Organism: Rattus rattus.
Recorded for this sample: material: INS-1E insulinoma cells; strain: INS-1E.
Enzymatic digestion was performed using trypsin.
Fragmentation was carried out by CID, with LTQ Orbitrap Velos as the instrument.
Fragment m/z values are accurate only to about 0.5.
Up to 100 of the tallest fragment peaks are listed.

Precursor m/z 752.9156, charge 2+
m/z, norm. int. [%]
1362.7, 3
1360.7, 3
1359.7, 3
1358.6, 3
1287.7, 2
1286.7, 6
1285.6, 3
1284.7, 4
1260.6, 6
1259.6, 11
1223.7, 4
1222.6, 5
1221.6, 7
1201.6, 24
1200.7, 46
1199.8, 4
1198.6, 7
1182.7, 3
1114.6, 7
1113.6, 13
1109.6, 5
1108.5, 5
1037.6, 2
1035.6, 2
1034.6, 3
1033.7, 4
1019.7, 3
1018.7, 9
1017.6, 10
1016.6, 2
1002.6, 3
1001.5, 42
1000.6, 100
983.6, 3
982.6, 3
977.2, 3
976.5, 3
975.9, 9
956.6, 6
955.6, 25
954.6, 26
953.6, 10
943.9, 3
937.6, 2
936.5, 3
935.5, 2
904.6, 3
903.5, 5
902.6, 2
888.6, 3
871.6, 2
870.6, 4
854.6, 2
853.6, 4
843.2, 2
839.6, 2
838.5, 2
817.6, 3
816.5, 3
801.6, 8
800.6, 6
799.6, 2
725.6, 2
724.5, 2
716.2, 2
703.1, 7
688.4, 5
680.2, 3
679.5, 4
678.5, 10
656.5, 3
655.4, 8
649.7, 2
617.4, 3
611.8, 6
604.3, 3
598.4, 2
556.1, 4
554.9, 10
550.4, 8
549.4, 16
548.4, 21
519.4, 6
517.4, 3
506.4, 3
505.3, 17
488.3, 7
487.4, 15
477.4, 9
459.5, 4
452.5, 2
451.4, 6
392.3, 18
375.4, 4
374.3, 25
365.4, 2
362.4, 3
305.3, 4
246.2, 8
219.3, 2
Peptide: [+304.2054]-SIPSQAEIEAR (very high)
Modified residues: an iTRAQ 8-plex tag on the N-terminus; Share of listed intensity explained: 41%; Bond coverage: 8 of 10
Peak assignments:
- y2, 246.2
- b1, 392.3
- a2, 477.4
- b2-H2O, 487.4
- b2, 505.3
- b2 isotope, 506.4
- y10-H2O++, 548.4
- y5, 617.4
- y6, 688.4
- y7, 816.5
- b5, 817.6
- b6-H2O, 870.6
- b6, 888.6
- y8, 903.5
- y8 isotope, 904.6
- y9-H2O, 982.6
- y9, 1000.6
- y9 isotope, 1001.5
- b7, 1017.6
- y10, 1113.6
- y10 isotope, 1114.6
- b9, 1259.6
- b9 isotope, 1260.6